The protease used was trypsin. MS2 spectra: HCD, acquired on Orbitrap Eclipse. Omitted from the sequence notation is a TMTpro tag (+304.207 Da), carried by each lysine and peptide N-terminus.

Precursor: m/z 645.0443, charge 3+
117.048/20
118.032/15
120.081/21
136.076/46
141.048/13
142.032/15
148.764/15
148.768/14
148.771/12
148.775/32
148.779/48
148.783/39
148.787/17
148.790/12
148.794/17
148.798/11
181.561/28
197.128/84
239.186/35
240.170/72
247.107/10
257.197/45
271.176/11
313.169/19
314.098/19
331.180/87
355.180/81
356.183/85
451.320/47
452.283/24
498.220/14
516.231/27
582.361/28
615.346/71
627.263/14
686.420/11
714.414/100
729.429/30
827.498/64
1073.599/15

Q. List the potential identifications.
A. FYVLYTIFMK [almost certain, 99%]

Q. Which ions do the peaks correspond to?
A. y1 (451.320), y2 (582.361), y3 (729.429), b1 (452.283), b2 (615.346), b3 (714.414), b4 (827.498), b6-H2O (1073.599), a3 (686.420), Imm-F (120.081), Imm-Y (136.076)